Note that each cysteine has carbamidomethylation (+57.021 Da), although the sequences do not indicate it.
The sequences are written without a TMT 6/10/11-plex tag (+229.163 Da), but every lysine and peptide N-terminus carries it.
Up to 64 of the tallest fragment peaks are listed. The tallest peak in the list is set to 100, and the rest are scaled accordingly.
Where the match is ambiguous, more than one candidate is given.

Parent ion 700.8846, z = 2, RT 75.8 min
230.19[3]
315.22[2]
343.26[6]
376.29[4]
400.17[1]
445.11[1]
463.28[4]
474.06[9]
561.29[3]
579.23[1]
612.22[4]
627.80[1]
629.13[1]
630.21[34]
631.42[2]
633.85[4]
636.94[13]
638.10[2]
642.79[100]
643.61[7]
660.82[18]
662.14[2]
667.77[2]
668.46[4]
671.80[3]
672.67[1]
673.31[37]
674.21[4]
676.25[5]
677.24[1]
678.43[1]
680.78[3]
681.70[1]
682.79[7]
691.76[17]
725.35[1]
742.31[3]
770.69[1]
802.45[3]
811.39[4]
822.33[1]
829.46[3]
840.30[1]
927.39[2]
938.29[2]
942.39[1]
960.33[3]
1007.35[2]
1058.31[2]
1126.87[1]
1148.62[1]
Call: IMSS[+79.9663]PLSK
ID confidence: secure
Error: -0.4 ppm
Neutral mass: 1399.755 Da
Order not fixed by the main ion series: M2-S3, P5-L6
Fragment annotation: b1+ (343.26), y1+ (376.29), y2+ (463.28), b3+ (561.29), b4-H3PO4+ (630.21), y4+ (673.31), y4+ iso1 (674.21), precursor-H2O++ (691.76), y5-H3PO4+ (742.31), y6-H3PO4+ (829.46), b7-H2O+ (1007.35)

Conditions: The sample is from Homo sapiens. Sample conditions: strain: HEK293T; material: cells; extract: phosphopeptide enrichment (Fe-NTA); fraction: 1. Protease used: trypsin. Peptides were fragmented with CID and the spectra were recorded on Orbitrap Fusion Lumos. Fragment tolerance: 0.5 m/z.